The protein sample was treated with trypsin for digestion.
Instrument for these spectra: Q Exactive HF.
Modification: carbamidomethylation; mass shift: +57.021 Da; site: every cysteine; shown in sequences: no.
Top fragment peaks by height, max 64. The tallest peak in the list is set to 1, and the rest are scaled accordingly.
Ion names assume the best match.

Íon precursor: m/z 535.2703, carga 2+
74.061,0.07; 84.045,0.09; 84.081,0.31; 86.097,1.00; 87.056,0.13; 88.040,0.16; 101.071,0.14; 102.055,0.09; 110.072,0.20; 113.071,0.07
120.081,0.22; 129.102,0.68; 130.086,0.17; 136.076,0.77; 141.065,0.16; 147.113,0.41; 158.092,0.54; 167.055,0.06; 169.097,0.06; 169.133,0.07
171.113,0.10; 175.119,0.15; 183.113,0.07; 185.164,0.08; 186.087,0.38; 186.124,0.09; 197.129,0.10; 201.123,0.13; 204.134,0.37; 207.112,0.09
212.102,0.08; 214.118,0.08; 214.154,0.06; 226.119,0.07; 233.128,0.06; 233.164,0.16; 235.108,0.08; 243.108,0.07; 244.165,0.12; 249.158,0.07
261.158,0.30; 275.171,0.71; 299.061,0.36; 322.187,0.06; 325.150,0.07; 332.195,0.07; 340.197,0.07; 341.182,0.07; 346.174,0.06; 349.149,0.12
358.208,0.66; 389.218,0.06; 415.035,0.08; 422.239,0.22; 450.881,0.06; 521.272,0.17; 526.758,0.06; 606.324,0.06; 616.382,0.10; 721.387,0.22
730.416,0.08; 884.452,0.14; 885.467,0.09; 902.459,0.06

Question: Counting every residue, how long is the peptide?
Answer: Residue count: 9.

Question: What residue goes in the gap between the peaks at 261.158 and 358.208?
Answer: The peaks are 97.050 apart, matching proline (P) with residue mass 97.053.

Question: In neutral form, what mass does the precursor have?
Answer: 1068.526 Da, from (m/z − 1.00728) × 2.

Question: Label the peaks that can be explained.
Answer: 84.081 [immonium K-NH3], 86.097 [immonium L/I], 87.056 [a1], 129.102 [y1-H2O], 130.086 [y1-NH3], 136.076 [immonium Y], 147.113 [y1], 158.092 [a2], 183.113 [int. SL-H2O], 186.087 [b2], 201.123 [int. SL], 207.112 [int. AY-CO], 212.102 [int. PN], 235.108 [int. AY], 261.158 [y2], 340.197 [y3-H2O], 341.182 [y3-NH3], 349.149 [b3], 358.208 [y3], 521.272 [y4], 526.758 [parent-NH3^2], 721.387 [y6], 884.452 [y7]

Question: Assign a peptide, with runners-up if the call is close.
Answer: NAYSLYPNK
Estimated confidence: high, 99%

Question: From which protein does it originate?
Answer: Tripeptidyl-peptidase 2 (100122357, A0A7M7IQV3), residues 116 to 124.

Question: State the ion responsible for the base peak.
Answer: The ion immonium L/I gives the peak at m/z 86.097; it corresponds to the immonium ion of leucine or isoleucine.

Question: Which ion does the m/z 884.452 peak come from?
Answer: m/z 884.452: y7, the last 7 residues (YSLYPNK), charge 1+.